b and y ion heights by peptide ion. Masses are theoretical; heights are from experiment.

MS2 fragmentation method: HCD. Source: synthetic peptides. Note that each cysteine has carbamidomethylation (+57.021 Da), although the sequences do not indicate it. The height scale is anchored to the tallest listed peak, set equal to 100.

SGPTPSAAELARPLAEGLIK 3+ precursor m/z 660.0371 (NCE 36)
- 145.061/6 <b2>
- 147.113/31 <y1>
- 242.114/13 <b3>
- 260.197/28 <y2>
- 343.161/10 <b4>
- 373.281/3 <y3>
- 430.302/13 <y4>
- 534.332/2 <y10^2>
- 559.345/4 <y5>
- 590.874/5 <y11^2>
- 630.382/4 <y6>
- 655.396/6 <y12^2>
- 690.914/11 <y13^2>
- 726.433/16 <y14^2>
- 769.949/35 <y15^2>
- 818.475/100 <y16^2>
- 840.519/10 <y8>
- 868.999/11 <y17^2>
- 917.525/2 <y18^2>
- 996.620/3 <y9>
- 1067.657/6 <y10>
- 1180.741/5 <y11>
- 1309.784/4 <y12>
- 1380.821/3 <y13>
- 1451.858/2 <y14>
- 1538.890/2 <y15>

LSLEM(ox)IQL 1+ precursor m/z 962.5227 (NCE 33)
- 201.123/14 <b2>
- 260.160/25 <y2>
- 314.207/7 <b3>
- 373.245/11 <y3>
- 443.250/44 <b4>
- 520.280/14 <y4>
- 590.285/100 <b5>
- 703.370/26 <b6>
- 831.428/10 <b7>

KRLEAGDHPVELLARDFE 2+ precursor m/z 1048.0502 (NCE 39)
- 148.060/4 <y1>
- 285.203/16 <b2>
- 398.287/4 <b3>
- 502.767/11 <b9^2>
- 527.330/11 <b4>
- 552.301/11 <b10^2>
- 566.257/3 <y4>
- 598.367/3 <b5>
- 616.823/25 <b11^2>
- 637.294/6 <y5>
- 655.389/4 <b6>
- 673.365/13 <b12^2>
- 729.907/4 <b13^2>
- 750.378/5 <y6>
- 765.425/4 <b14^2>
- 770.416/100 <b7>
- 863.462/17 <y7>
- 900.989/8 <b16^2>
- 907.474/19 <b8>
- 984.003/7 <y17^2>
- 992.505/5 <y8>
- 1091.573/4 <y9>
- 1188.626/21 <y10>
- 1232.638/5 <b11>
- 1325.685/26 <y11>

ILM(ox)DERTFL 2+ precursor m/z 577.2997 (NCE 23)
- 132.102/6 <y1>
- 227.175/38 <b2>
- 279.170/7 <y2>
- 374.211/12 <b3>
- 438.218/7 <b7^2>
- 464.216/27 <y7^2>
- 489.238/4 <b4>
- 511.752/25 <b8^2>
- 520.758/41 <y8^2>
- 536.319/5 <y4>
- 618.280/2 <b5>
- 665.362/10 <y5>
- 774.381/4 <b6>
- 780.389/36 <y6>
- 875.429/12 <b7>
- 927.424/100 <y7>
- 1022.498/10 <b8>
- 1040.508/18 <y8>

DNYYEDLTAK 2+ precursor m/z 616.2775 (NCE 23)
- 147.113/12 <y1>
- 218.150/7 <y2>
- 230.077/100 <b2>
- 319.198/15 <y3>
- 393.140/38 <b3>
- 420.211/2 <y7^2>
- 432.282/7 <y4>
- 501.743/24 <y8^2>
- 547.309/25 <y5>
- 556.204/5 <b4>
- 558.764/3 <y9^2>
- 676.351/90 <y6>
- 839.415/99 <y7>
- 913.357/2 <b7>
- 1002.478/57 <y8>

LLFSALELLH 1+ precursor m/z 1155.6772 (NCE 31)
- 156.077/63 <y1>
- 227.175/20 <b2>
- 269.161/36 <y2>
- 374.244/11 <b3>
- 382.245/38 <y3>
- 461.276/10 <b4>
- 511.287/26 <y4>
- 532.313/46 <b5>
- 624.372/17 <y5>
- 645.397/35 <b6>
- 695.409/9 <y6>
- 774.440/100 <b7>
- 782.441/9 <y7>
- 887.524/43 <b8>
- 929.509/6 <y8>
- 1000.608/8 <b9>

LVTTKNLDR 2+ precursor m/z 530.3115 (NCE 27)
- 175.119/18 <y1>
- 213.160/29 <b2>
- 314.207/6 <b3>
- 424.235/100 <y7^2>
- 473.769/29 <y8^2>
- 517.273/24 <y4>
- 645.368/18 <y5>
- 746.416/24 <y6>
- 847.463/82 <y7>
- 885.504/6 <b8>

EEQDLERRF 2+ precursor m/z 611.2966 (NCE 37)
- 166.086/5 <y1>
- 259.092/14 <b2>
- 322.187/17 <y2>
- 360.711/100 <y5^2>
- 387.151/5 <b3>
- 418.225/7 <y6^2>
- 478.288/24 <y3>
- 482.254/38 <y7^2>
- 502.178/7 <b4>
- 528.757/79 <b8^2>
- 546.775/33 <y8^2>
- 615.262/2 <b5>
- 720.415/5 <y5>
- 744.305/2 <b6>
- 835.442/2 <y6>
- 900.406/10 <b7>